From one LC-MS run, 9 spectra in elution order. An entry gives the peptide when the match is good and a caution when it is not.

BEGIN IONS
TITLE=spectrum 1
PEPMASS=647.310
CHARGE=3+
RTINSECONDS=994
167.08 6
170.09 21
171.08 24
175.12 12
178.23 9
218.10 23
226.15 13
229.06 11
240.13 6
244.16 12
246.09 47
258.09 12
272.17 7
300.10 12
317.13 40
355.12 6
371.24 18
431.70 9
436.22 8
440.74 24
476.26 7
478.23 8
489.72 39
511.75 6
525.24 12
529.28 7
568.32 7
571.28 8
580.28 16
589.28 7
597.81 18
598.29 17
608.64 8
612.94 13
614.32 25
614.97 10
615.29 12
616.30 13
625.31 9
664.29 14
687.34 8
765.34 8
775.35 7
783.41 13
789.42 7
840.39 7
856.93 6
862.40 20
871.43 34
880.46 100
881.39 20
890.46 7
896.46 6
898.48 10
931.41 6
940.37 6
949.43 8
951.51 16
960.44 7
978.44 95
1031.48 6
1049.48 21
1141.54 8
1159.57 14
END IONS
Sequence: no peptide assigned
Observed mass: 1938.908 Da

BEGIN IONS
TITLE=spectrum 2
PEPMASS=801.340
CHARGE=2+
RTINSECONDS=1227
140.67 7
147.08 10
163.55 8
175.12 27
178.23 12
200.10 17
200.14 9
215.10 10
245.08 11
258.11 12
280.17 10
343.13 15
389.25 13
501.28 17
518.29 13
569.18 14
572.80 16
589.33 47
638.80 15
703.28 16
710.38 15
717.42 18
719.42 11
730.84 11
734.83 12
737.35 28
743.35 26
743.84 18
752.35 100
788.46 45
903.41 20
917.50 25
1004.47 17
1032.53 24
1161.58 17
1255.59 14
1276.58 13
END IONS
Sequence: S[Phospho]SAN[Deamidated]EDEAKAETIR
Match probability: 0.90
Formula: C60H101N18O31P | Calculated monoisotopic mass: 1600.6618 Da | Backbone bonds with an ion: 10 of 13 | Observed mass: 1600.665 Da
Matched peaks: 752.35 (precursor-H3PO4++), 589.33 (y(5)+), 788.46 (y(7)+), 175.12 (y(1)+), 917.50 (y(8)+), 1032.53 (y(9)+), 717.42 (y(6)+), 1161.58 (y(10)+), 343.13 (b(4)-H3PO4+), 638.80 (y(11)++), 389.25 (y(3)+), 518.29 (y(4)+), 1276.58 (y(11)+), 245.08 (N[Deamidated]E internal), 200.14 (AK internal)

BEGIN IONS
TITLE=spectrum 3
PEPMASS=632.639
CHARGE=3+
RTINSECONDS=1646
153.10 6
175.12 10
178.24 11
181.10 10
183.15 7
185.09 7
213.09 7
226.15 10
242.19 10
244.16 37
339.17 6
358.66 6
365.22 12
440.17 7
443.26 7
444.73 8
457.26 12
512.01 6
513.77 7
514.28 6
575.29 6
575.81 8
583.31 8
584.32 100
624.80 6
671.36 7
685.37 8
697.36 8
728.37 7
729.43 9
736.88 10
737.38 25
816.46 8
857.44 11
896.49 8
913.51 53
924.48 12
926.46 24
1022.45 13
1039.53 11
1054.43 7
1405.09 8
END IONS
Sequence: NESASALAAS[Phospho]PSVPEKTR at M+1
Match probability: 0.35
Close rivals: NES[Phospho]ASALAASPSVPEKTR at M+1 - 0.10; NESAS[Phospho]ALAASPSVPEKTR at M+1 - 0.10; anything else - 0.45
Observed mass: 1894.895 Da (M+1 peak)
Matched peaks (top candidate): 913.51 (y(8)+), 365.22 (y(6)++), 457.26 (y(8)++), 175.12 (y(1)+), 729.43 (y(6)+), 816.46 (y(7)+), 896.49 (y(8)-NH3+)

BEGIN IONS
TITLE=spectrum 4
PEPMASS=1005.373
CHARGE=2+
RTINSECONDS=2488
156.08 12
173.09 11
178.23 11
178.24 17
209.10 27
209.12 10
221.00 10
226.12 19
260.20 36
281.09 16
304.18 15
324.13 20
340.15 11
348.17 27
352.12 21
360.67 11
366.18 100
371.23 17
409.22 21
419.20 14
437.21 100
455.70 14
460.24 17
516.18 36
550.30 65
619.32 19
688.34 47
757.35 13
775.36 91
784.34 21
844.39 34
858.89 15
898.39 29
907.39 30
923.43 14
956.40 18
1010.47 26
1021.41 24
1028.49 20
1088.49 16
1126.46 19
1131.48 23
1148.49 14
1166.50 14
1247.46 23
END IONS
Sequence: LDHALS[Phospho]S[Phospho]PSS[Phospho]PC[Carbamidomethyl]EEIK
Match probability: 0.85
Close rivals: LDHALS[Phospho]SPS[Phospho]S[Phospho]PC[Carbamidomethyl]EEIK - 0.05
Formula: C74H123N20O37P3S | Calculated monoisotopic mass: 2008.7292 Da | Backbone bonds with an ion: 6 of 15 | Observed mass: 2008.731 Da
Matched peaks (top candidate): 437.21 (b(4)+), 366.18 (b(3)+), 775.36 (y(6)+), 550.30 (b(5)+), 260.20 (y(2)+), 516.18 (PC[Carbamidomethyl]EE internal), 844.39 (y(7)-H3PO4+), 209.10 (HA internal), 348.17 (b(3)-H2O+), 409.22 (a(4)+), 352.12 (ALS[Phospho] internal), 324.13 (DHA internal), 619.32 (b(6)-H3PO4+), 1126.46 (y(9)+), 371.23 (y(3)-H2O+), 281.09 (LS[Phospho] internal), 419.20 (b(4)-H2O+), 757.35 (y(6)-H2O+)

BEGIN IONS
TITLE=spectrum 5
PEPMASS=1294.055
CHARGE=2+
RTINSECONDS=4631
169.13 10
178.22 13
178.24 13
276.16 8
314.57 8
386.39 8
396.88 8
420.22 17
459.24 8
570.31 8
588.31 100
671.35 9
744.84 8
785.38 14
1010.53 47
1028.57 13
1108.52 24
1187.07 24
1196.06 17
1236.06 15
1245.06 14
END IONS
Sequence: GMYDGPVFDLTTT[Phospho]PKGGT[Phospho]PAGSTR at M+1
Match probability: 0.40
Close rivals: GMY[Phospho]DGPVFDLTTTPKGGT[Phospho]PAGSTR at M+1 - 0.10; GMYDGPVFDLT[Phospho]TTPKGGT[Phospho]PAGSTR at M+1 - 0.10; anything else - 0.40
Observed mass: 2586.095 Da (M+1 peak)
Matched peaks (top candidate): 588.31 (y(6)+), 1010.53 (y(11)-H3PO4+), 1108.52 (y(11)+), 420.22 (y(4)+), 785.38 (y(9)-H3PO4+), 671.35 (y(7)-H3PO4+), 570.31 (y(6)-H2O+)

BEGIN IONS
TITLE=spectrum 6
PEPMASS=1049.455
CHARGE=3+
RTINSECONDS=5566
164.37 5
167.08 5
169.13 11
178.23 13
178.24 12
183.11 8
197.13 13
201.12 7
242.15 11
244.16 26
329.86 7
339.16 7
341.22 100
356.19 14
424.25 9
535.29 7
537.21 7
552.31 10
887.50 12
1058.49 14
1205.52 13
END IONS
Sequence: S[Phospho]APVLNQIFEEGESDDEFDMDENLPPK at M+1
Match probability: 0.30
Close rivals: SAPVLNQIFEEGES[Phospho]DDEFDMDENLPPK at M+1 - 0.25; anything else - 0.45
Observed mass: 3145.343 Da (M+1 peak)
Matched peaks (top candidate): 341.22 (y(3)+), 244.16 (y(2)+), 356.19 (LNQ internal), 1058.49 (y(9)+), 197.13 (PV internal), 242.15 (QI internal), 169.13 (PV-CO internal), 424.25 (PVLN internal)

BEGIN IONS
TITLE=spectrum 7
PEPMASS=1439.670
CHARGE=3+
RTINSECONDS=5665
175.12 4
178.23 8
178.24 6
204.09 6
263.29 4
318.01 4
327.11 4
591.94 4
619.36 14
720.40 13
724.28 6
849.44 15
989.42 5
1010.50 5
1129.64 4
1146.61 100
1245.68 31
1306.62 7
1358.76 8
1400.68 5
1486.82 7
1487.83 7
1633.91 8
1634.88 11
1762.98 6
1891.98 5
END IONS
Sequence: SSSMDQKTPEANSR[Deamidated]ASSPC[Carbamidomethyl]QEFEQFQIVPTVETPYLAR
Match probability: 0.15
Close rivals: SSSMDQKTPEAN[Deamidated]SRASSPC[Carbamidomethyl]QEFEQFQIVPTVETPYLAR - 0.10; SSSMDQKTPEANSRASSPC[Carbamidomethyl]QEFEQFQ[Deamidated]IVPTVETPYLAR - 0.10; SSSMDQKTPEANSRASSPC[Carbamidomethyl]QEFEQ[Deamidated]FQIVPTVETPYLAR - 0.05; anything else - 0.60
Observed mass: 4315.988 Da
Matched peaks (top candidate): 1146.61 (y(10)+), 1245.68 (y(11)+), 849.44 (y(7)+), 619.36 (y(5)+), 720.40 (y(6)+), 1358.76 (y(12)+), 1487.83 (y(13)+ isotope), 1486.82 (y(13)+), 175.12 (y(1)+)

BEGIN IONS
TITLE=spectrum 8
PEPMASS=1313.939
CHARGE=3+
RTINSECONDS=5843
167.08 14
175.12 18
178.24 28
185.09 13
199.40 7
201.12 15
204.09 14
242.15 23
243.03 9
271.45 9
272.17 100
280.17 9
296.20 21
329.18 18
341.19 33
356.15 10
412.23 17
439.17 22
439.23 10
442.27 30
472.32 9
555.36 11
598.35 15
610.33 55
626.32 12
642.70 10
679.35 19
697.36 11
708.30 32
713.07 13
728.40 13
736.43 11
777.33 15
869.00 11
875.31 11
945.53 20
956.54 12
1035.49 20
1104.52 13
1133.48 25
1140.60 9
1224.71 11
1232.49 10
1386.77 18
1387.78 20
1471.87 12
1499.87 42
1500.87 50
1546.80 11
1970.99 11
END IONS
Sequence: LSLQLPILHHAYLPSIGGVDASC[Carbamidomethyl]VS[Phospho]PC[Carbamidomethyl]VS[Phospho]PTAS[Phospho]PR
Match probability: 0.65
Close rivals: LSLQLPILHHAYLPSIGGVDAS[Phospho]C[Carbamidomethyl]VSPC[Carbamidomethyl]VS[Phospho]PTAS[Phospho]PR - 0.10; LSLQLPILHHAYLPS[Phospho]IGGVDASC[Carbamidomethyl]VSPC[Carbamidomethyl]VS[Phospho]PTAS[Phospho]PR - 0.10; anything else - 0.15
Observed mass: 3938.795 Da
Matched peaks (top candidate): 272.17 (y(2)+), 610.33 (y(6)-H3PO4+), 1500.87 (b(13)+ isotope), 1499.87 (b(13)+), 341.19 (y(3)-H3PO4+), 708.30 (y(6)+), 442.27 (b(4)+), 1133.48 (y(10)-H3PO4+), 242.15 (LQ internal), 439.17 (y(3)+), 296.20 (b(3)-H2O+), 329.18 (SLQ internal), 175.12 (y(1)+), 412.23 (y(4)-H3PO4+), 598.35 (PILHH internal), 777.33 (y(7)-H3PO4+), 201.12 (b(2)+), 167.08 (PS-H2O internal), 185.09 (PS internal), 1471.87 (a(13)+), 875.31 (y(7)+)

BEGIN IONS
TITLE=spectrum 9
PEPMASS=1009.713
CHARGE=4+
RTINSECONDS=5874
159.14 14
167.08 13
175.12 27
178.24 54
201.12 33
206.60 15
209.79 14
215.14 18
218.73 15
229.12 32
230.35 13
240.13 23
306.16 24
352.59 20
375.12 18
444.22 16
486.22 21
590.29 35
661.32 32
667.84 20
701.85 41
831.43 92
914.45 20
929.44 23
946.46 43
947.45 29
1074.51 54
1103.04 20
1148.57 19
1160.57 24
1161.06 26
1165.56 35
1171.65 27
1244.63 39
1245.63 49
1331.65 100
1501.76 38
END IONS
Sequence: LDLEEKEGS[Phospho]LS[Phospho]PASVSSDTLSDLGISGLQDGLAFHMR at M+1
Match probability: 0.25
Close rivals: LDLEEKEGSLS[Phospho]PAS[Phospho]VSSDTLSDLGISGLQDGLAFHMR at M+1 - 0.20; LDLEEKEGSLS[Phospho]PASVSSDTLS[Phospho]DLGISGLQDGLAFHMR at M+1 - 0.10; LDLEEKEGSLS[Phospho]PASVS[Phospho]SDTLSDLGISGLQDGLAFHMR at M+1 - 0.05; anything else - 0.40
Observed mass: 4034.823 Da (M+1 peak)
Matched peaks (top candidate): 1331.65 (y(12)+), 831.43 (y(7)+), 1074.51 (y(9)+), 1245.63 (y(11)+ isotope), 946.46 (y(8)+), 1244.63 (y(11)+), 1501.76 (y(14)+), 590.29 (y(4)+), 201.12 (a(2)+), 661.32 (y(5)+), 229.12 (b(2)+), 175.12 (y(1)+), 306.16 (y(2)+), 1160.57 (y(22)++), 929.44 (y(8)-NH3+), 914.45 (b(8)+), 215.14 (TL internal)

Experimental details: Origin (species): Mus musculus. Mice were injected in the cortex or striatum with mouse alpha-synuclein preformed fibrils (PFFs) or monomeric alpha-synuclein as control to model early synucleinopathy. Phosphoproteomics of sensorimotor cortex homogenates 3 months post-injection compares PFF- versus monomer-injected animals for each injection site. Recorded for this sample: strain: C57; material: sensorimotor cortex homogenate; treatment: alpha-synuclein preformed fibrils; time: 3 months post-injection; extract: phosphopeptide enrichment (PolyMAC). Protease used: trypsin. MS instrument: Orbitrap Fusion Lumos | fragmentation: HCD.